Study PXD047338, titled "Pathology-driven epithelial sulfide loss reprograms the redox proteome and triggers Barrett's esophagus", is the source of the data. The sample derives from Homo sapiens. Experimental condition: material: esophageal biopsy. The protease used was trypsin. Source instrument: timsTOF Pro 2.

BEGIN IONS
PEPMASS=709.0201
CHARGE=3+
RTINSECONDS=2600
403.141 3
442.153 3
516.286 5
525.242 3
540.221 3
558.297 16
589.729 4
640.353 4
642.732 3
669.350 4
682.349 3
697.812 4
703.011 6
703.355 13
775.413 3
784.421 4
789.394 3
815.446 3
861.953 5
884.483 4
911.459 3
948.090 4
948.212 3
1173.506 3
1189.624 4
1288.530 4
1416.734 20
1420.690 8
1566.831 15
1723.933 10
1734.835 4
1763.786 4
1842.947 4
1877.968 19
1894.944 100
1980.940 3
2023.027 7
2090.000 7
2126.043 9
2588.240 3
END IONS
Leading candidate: TEGDGVYTLNDKKQW[Oxidation]INK, 0.35
Measured neutral mass: 2124.038 Da
Peak identities:
m/z 403.141: b4
m/z 442.153: b5-H2O
m/z 558.297: y4-H2O
m/z 703.011: prec-H2O+++
m/z 861.953: y14++
m/z 1189.624: y9
m/z 1894.944: y16